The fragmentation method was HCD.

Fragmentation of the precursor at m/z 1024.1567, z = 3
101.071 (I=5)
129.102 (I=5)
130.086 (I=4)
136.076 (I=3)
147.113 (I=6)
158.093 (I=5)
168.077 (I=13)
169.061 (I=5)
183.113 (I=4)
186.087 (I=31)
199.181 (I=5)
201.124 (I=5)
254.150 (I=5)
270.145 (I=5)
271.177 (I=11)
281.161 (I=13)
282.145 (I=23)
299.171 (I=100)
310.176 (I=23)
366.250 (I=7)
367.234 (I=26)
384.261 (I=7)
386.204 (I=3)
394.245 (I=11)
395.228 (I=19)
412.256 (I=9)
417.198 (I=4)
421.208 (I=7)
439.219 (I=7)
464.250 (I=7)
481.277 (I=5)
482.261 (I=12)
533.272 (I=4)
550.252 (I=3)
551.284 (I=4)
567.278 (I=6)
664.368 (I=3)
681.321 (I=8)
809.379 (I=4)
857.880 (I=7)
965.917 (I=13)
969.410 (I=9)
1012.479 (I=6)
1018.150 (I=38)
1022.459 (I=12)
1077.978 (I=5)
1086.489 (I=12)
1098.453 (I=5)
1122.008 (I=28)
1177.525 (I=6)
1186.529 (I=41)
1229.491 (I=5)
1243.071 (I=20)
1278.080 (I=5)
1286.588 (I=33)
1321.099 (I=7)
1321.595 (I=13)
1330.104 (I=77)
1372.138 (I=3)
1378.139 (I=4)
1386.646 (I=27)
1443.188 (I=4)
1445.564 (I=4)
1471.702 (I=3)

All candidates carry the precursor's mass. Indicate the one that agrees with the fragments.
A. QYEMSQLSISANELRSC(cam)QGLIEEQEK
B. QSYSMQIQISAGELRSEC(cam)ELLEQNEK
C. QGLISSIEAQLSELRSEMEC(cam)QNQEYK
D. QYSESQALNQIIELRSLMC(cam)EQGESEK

C. The b and y ions that match come to 2 for A, 2 for B, 25 for C and 2 for D.

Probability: 99%
Peaks accounted for: 101.071 is a1+; 129.102 is y1-H2O+; 130.086 is y1-NH3+; 136.076 is immonium Y; 147.113 is y1+; 158.093 is a2+; 168.077 is b2-H2O+; 169.061 is b2-NH3+; 183.113 is internal-IS-H2O; 186.087 is b2+; 201.124 is internal-IS; 271.177 is a3+; 281.161 is b3-H2O+; 282.145 is b3-NH3+; 299.171 is b3+; 310.176 is y2+; 384.261 is a4+; 394.245 is b4-H2O+; 395.228 is b4-NH3+; 412.256 is b4+; 417.198 is internal-SSIE; 421.208 is y3-H2O+; 439.219 is y3+; 481.277 is b5-H2O+; 482.261 is b5-NH3+; 550.252 is y4-NH3+; 567.278 is y4+; 681.321 is y5+; 809.379 is y6+; 857.880 is y13++; 965.917 is y15++; 969.410 is y7+; 1018.150 is prec-H2O+++; 1022.459 is y16++; 1077.978 is y17-NH3++; 1086.489 is y17++; 1098.453 is y8+; 1122.008 is y18++; 1177.525 is y19-H2O++; 1186.529 is y19++; 1229.491 is y9+; 1243.071 is y20++; 1278.080 is y21-NH3++; 1286.588 is y21++; 1321.099 is y22-H2O++; 1321.595 is y22-NH3++; 1330.104 is y22++; 1372.138 is b24-H2O++; 1378.139 is y23-NH3++; 1386.646 is y23++; 1443.188 is y24++; 1445.564 is y11+; 1471.702 is y25++